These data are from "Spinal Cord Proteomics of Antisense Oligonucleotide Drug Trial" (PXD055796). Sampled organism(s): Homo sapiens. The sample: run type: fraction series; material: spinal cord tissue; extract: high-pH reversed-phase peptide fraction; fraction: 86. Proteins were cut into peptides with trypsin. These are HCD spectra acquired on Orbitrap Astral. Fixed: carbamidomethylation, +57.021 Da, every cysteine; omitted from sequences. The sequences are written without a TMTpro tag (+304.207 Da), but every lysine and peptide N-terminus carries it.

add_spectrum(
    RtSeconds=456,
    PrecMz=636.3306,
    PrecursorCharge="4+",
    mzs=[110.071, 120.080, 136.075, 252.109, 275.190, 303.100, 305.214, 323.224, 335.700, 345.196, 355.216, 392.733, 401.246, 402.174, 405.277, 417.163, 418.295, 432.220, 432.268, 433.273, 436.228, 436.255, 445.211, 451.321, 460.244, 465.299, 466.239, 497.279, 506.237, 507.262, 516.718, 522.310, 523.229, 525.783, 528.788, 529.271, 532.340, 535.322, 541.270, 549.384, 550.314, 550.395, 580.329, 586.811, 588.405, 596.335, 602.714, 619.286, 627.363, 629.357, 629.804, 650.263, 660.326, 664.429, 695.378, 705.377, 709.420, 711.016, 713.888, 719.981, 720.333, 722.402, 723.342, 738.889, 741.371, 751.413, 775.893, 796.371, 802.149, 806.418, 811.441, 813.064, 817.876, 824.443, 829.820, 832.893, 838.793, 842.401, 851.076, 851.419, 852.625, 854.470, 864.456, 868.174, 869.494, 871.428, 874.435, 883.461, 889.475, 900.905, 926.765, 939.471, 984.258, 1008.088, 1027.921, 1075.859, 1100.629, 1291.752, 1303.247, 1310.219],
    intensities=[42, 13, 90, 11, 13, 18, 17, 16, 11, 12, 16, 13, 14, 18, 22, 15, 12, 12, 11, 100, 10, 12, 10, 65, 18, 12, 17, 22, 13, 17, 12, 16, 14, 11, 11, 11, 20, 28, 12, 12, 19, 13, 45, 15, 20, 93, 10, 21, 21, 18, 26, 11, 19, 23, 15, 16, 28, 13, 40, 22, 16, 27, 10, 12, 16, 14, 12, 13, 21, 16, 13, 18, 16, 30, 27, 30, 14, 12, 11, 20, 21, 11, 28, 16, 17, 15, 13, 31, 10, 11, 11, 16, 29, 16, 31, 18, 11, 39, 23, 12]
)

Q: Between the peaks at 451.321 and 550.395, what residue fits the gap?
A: The residue mass of valine (V) is 99.068, which matches the gap of 99.074.

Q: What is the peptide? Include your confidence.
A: QYLDDCGNIINMHNVK
Confidence: confident, 99%
Not ruled out: none in contention

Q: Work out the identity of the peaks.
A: {"b1": 433.27, "b2": 596.34, "imm. Y": 136.08, "y1": 451.32, "y7^2": 580.33, "imm. H": 110.07, "y10-NH3^2": 713.89, "b4": 824.44, "b3": 709.42, "y10^2": 722.40, "y3": 664.43, "a1": 405.28, "y12-NH3^2": 851.42, "tag ion": 305.21, "b5": 939.47, "y4^2": 401.25, "y2": 550.40, "y4-NH3^2": 392.73}

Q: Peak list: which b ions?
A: b1, b2, b3, b4 and b5.

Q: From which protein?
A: Cyclin-dependent kinase 16 (CDK16, Q00536), residues 249 to 264.

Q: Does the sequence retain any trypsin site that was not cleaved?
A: No missed cleavages.